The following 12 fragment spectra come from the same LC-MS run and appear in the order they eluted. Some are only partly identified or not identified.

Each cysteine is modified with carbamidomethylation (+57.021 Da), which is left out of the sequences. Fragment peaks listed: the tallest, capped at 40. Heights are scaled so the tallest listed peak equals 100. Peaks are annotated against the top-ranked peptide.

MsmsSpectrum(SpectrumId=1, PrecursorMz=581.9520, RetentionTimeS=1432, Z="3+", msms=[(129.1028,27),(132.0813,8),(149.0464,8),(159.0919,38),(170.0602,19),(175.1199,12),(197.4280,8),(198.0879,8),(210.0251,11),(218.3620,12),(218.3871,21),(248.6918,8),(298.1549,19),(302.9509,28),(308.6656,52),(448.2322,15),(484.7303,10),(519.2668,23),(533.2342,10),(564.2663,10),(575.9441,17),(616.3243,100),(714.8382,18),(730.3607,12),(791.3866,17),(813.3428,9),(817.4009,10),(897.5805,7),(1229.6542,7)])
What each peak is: [(175.12, "y1 +R"), (448.23, "y3 +IC"), (519.27, "y4 +A"), (616.32, "y5 +P"), (308.67, "y5^2"), (730.36, "y6 +N"), (817.40, "y7 +S"), (714.84, "y13^2"), (564.27, "b10^2"), (298.15, "b2-NH3"), (575.94, "precursor-NH3^3"), (159.09, "Imm-W")]
Possible identities:
1) WKKGHSSDSNPAICR isolated at M+1 (99%)
Modifications: only the fixed ones
Formula: C73H115N25O23S
Calculated monoisotopic mass: 1741.8318 Da
Explained intensity: 60%
Neutral mass: 1742.834 Da (M+1 peak)

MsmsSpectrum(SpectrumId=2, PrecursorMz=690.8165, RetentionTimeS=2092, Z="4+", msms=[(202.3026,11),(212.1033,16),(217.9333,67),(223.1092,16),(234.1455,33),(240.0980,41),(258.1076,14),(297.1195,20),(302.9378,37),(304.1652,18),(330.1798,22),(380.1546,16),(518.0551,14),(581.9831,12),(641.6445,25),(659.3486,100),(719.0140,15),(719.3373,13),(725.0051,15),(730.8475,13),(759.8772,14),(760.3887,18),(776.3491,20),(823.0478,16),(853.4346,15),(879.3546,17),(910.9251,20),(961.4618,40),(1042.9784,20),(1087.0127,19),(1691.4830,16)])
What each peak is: [(234.15, "y2 +SK"), (659.35, "y6"), (330.18, "y6^2"), (760.39, "y7 +T"), (853.43, "y17^2"), (910.93, "y18^2 +D"), (961.46, "y19^2 +T"), (1042.98, "y20^2 +Y"), (258.11, "b2 +EQ"), (240.10, "b2-H2O"), (297.12, "b3-H2O")]
Possible identities:
1) EQGTGNSYTDTSGPKETSSATPGRDSK isolated at M+2 (85%)
Modifications: none
Formula: C110H176N34O49
Calculated monoisotopic mass: 2757.2325 Da
Explained intensity: 47%
Neutral mass: 2759.237 Da (M+2 peak)

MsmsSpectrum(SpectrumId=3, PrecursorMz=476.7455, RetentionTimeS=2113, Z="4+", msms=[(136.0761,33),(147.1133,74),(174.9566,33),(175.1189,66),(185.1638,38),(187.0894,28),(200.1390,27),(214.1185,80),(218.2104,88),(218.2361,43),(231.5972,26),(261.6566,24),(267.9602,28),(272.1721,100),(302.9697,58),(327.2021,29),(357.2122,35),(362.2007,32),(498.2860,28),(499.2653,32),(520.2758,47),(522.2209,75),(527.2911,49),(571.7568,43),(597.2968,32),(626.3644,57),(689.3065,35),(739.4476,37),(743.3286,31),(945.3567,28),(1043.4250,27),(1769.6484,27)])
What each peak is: [(147.11, "y1 +K"), (362.20, "y4 +GSA"), (499.27, "y5 +H"), (743.33, "y7 +ED"), (1043.43, "y10 +GDQ"), (522.22, "y10^2"), (571.76, "y11^2 +V"), (597.30, "y16^3"), (357.21, "b3 +LKD"), (520.28, "b4 +Y"), (200.14, "y2-H2O"), (136.08, "Imm-Y")]
Possible identities:
1) LKDYKLVGDQEDHGSAK isolated at M+1 (99%)
Modifications: none
Formula: C82H131N23O29
Calculated monoisotopic mass: 1901.9483 Da
Explained intensity: 35%
Neutral mass: 1902.953 Da (M+1 peak)

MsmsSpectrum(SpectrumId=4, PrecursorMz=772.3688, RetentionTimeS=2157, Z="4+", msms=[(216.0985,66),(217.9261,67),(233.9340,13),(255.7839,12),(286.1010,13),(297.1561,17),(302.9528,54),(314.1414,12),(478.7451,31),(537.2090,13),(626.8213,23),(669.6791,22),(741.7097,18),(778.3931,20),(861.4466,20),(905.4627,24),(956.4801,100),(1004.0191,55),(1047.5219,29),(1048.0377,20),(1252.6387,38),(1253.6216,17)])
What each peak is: [(956.48, "y9"), (478.75, "y9^2"), (1252.64, "y12 +PAQ"), (626.82, "y12^2"), (861.45, "y18^2"), (1004.02, "y21^2 +PTS"), (669.68, "y21^3"), (1047.52, "y22^2 +S"), (216.10, "b2 +SQ"), (286.10, "b3-NH3"), (297.16, "PAQ internal")]
Possible identities:
1) SQSSDTEQQSPTSGGGKVAPAQPSEEGPGRK isolated at M+2 (60%)
Neutral mass: 3085.446 Da (M+2 peak)

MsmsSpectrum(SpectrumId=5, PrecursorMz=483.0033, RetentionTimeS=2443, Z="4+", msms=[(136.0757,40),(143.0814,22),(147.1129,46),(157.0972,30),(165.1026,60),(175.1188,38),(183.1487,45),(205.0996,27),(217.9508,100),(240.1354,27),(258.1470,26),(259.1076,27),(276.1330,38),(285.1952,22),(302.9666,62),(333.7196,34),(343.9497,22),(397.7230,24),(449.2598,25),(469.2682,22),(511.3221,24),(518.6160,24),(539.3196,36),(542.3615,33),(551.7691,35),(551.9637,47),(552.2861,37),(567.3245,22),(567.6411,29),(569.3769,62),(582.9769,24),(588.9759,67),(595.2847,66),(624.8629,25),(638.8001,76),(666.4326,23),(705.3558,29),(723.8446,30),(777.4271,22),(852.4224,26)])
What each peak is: [(147.11, "y1 +K"), (551.77, "y9^2"), (595.28, "y10^2 +S"), (638.80, "y11^2 +S"), (539.32, "b6"), (258.15, "y2-H2O"), (511.32, "a6"), (136.08, "Imm-Y")]
Possible identities:
1) TGIPIGLSSSYSHSHKEK isolated at M+1 (90%)
Modifications: none
Formula: C84H134N24O28
Calculated monoisotopic mass: 1926.9799 Da
Explained intensity: 24%
Neutral mass: 1927.984 Da (M+1 peak)

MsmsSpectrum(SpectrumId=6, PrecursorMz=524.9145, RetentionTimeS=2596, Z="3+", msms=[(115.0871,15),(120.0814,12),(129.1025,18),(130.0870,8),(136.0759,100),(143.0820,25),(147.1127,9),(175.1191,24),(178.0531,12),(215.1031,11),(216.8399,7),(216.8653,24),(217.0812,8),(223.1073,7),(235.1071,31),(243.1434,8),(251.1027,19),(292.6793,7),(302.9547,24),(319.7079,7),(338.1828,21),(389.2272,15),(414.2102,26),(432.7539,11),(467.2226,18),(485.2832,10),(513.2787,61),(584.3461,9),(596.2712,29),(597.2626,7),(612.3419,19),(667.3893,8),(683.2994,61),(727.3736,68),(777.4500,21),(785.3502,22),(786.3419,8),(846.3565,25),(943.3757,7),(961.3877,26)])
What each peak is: [(175.12, "y1 +R"), (338.18, "y2 +Y"), (467.22, "y3 +Q[Deamidated]"), (596.27, "y4 +E"), (683.30, "y5 +S"), (846.36, "y6 +Y"), (961.39, "y7 +D"), (414.21, "b4"), (513.28, "b5 +V"), (612.34, "b6 +V"), (727.37, "b7 +D"), (943.38, "y7-H2O"), (485.28, "a5"), (215.10, "VD internal"), (217.08, "SE internal"), (223.11, "YS-CO internal"), (251.10, "YS internal"), (136.08, "Imm-Y")]
Possible identities:
1) ARGEVVDYSEQ[Deamidated]YR (99%)
Modifications: deamidation on Q11
Formula: C67H101N19O25
Calculated monoisotopic mass: 1571.7216 Da
Precursor mass error: +0.0 ppm
Explained intensity: 64%
Neutral mass: 1571.722 Da

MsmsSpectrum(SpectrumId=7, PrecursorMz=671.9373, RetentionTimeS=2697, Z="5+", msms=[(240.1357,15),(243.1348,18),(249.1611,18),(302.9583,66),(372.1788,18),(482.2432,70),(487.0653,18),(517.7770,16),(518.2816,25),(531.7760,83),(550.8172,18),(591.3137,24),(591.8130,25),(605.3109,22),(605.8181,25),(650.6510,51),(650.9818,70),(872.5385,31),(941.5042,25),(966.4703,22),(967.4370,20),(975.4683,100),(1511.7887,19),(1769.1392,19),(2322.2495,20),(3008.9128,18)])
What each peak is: [(941.50, "y8"), (975.47, "y18^2"), (650.65, "y18^3"), (482.24, "b8^2"), (531.78, "b9^2 +V"), (605.31, "b10^2 +F"), (966.47, "y18-H2O^2"), (249.16, "a2"), (605.82, "b10^2 13C"), (650.98, "y18^3 13C")]
Possible identities:
1) YLIHNHANVFPVPDQGGSHTQTPPQKDTQK isolated at M+1 (60%)
Neutral mass: 3354.650 Da (M+1 peak)

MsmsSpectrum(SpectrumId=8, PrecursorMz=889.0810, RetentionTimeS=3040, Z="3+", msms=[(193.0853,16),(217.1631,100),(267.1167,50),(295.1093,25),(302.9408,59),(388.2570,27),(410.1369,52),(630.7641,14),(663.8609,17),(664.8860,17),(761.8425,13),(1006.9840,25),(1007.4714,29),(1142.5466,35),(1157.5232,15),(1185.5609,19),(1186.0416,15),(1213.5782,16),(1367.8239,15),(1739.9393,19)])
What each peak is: [(388.26, "y4"), (1142.55, "y11"), (1213.58, "y12 +A"), (1006.98, "y19^2"), (295.11, "b2 +MY"), (410.14, "b3 +D"), (1186.04, "b21-H2O^2"), (267.12, "a2")]
Possible identities:
1) MYDLQYQGGHKEAPSPTCPDLGAK isolated at M+2 (70%)
2) MYDLQYQ[Deamidated]GGHKEAPSPTCPDLGAK isolated at M+1 (10%)
3) MYDLQ[Deamidated]YQGGHKEAPSPTCPDLGAK isolated at M+1 (5%)
Either deamidation, or the instrument picked a heavier isotope.
Neutral mass: 2664.221 Da (M+2 peak)

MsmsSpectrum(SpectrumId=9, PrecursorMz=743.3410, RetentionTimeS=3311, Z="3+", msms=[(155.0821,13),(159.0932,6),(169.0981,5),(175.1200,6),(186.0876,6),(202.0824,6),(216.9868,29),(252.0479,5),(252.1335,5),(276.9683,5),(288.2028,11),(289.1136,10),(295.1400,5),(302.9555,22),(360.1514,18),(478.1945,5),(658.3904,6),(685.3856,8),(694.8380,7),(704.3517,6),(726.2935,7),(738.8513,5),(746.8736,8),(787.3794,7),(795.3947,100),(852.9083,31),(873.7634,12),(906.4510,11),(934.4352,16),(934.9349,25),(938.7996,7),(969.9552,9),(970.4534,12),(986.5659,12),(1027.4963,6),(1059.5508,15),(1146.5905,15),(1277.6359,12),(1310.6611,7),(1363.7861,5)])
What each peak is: [(175.12, "y1 +R"), (288.20, "y2 +L"), (658.39, "y5 +QLE"), (986.57, "y8 +AEK"), (1146.59, "y9 +C"), (1277.64, "y10 +M"), (746.87, "y12^2 +SQ"), (795.39, "y13^2 +P"), (852.91, "y14^2 +D"), (934.44, "y15^2 +Y"), (969.96, "y16^2 +A"), (289.11, "b3 +SSN"), (360.15, "b4 +A"), (694.84, "y11-NH3^2"), (186.09, "NA internal"), (202.08, "SN internal"), (934.93, "y15^2 13C"), (970.45, "y16^2 13C")]
Possible identities:
1) SSNAYDPSQMCAEKQLELR isolated at M+1 (99%)
Modifications: only the fixed ones
Formula: C91H147N27O34S2
Calculated monoisotopic mass: 2226.0045 Da
Explained intensity: 62%
Neutral mass: 2227.001 Da (M+1 peak)

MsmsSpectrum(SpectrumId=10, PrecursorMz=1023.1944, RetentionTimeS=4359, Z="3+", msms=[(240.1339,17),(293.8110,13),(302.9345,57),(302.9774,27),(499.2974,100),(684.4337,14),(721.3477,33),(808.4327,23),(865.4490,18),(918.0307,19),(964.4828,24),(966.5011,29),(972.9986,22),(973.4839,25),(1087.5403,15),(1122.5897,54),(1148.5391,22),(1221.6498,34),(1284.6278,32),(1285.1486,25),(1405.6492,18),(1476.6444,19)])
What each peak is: [(499.30, "y4"), (808.43, "y7 +PPD"), (865.45, "y8 +G"), (966.50, "y9 +T"), (1122.59, "y11 +GV"), (1221.65, "y12 +V"), (1148.54, "b9"), (1405.65, "b11 +EQ"), (973.00, "b16^2"), (1284.63, "b23^2"), (964.48, "b16-NH3^2")]
Possible identities:
1) DMELFRDIQEQALQKVGVTGPPDPQVR isolated at M+1 (90%)
Modifications: none
Formula: C133H216N38O43S
Calculated monoisotopic mass: 3065.5604 Da
Explained intensity: 59%
Neutral mass: 3066.561 Da (M+1 peak)

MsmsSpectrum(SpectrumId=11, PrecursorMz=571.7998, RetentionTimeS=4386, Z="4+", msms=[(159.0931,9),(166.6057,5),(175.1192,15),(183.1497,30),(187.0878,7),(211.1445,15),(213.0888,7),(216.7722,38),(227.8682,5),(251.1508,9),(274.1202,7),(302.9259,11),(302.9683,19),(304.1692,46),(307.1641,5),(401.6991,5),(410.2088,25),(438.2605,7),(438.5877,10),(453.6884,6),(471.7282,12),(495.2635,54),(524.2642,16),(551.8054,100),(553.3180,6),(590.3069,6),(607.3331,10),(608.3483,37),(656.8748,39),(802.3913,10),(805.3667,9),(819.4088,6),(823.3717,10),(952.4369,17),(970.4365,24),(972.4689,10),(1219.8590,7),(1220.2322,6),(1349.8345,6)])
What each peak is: [(175.12, "y1 +R"), (607.33, "y4 +FRE"), (304.17, "y4^2"), (819.41, "y6 +PD"), (410.21, "y6^2"), (495.26, "y8^2 +GL"), (551.81, "y9^2 +L"), (608.35, "y10^2 +I"), (656.87, "y11^2 +P"), (274.12, "b2 +SW"), (524.26, "b4 +LH"), (823.37, "b7 +PDS"), (970.44, "b8 +F"), (590.31, "y4-NH3"), (802.39, "y6-NH3"), (401.70, "y6-NH3^2"), (805.37, "b7-H2O"), (952.44, "b8-H2O"), (183.15, "PI-CO internal"), (211.14, "PI internal"), (213.09, "PD internal"), (251.15, "LH internal"), (159.09, "Imm-W")]
Possible identities:
1) SWLHPDSFPILGLPDFRER isolated at M+2 (99%)
Modifications: none
Formula: C107H156N28O28
Calculated monoisotopic mass: 2281.1644 Da
Explained intensity: 76%
Neutral mass: 2283.170 Da (M+2 peak)

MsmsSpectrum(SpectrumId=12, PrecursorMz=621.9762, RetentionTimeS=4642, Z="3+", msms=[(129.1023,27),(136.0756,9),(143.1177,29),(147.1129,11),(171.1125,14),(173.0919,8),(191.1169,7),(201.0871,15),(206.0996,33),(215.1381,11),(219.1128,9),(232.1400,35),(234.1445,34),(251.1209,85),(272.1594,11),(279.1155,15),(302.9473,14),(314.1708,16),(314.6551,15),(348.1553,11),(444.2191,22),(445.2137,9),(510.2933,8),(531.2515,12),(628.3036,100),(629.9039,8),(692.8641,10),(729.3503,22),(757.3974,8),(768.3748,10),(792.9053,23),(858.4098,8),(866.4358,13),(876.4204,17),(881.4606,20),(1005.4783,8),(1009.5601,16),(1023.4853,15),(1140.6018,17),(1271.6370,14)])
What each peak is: [(147.11, "y1 +K"), (234.14, "y2 +S"), (510.29, "y4 +YI"), (768.37, "y6 +EE"), (881.46, "y7 +I"), (1009.56, "y8 +K"), (1140.60, "y9 +M"), (1271.64, "y10 +M"), (692.86, "y11^2 +I"), (792.91, "y13^2 +AE"), (866.44, "y14^2 +F"), (279.12, "b2 +MF"), (129.10, "y1-H2O"), (251.12, "a2"), (314.17, "AEI internal"), (348.16, "FAE internal"), (445.21, "AEIM internal"), (136.08, "Imm-Y")]
Possible identities:
1) MFAEIMMKIEEYISK isolated at M+1 (99%)
Modifications: none
Formula: C84H135N17O24S3
Calculated monoisotopic mass: 1861.9028 Da
Explained intensity: 45%
Neutral mass: 1862.907 Da (M+1 peak)

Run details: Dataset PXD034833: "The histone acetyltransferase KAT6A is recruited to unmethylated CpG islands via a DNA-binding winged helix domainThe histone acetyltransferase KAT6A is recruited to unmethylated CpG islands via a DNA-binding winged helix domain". The sample comes from Homo sapiens. Experimental condition: strain: HEK293; material: cells; extract: FLAG immunoprecipitation. The protein sample was treated with trypsin for digestion. The instrument in this experiment was Q Exactive HF; ions were fragmented by HCD.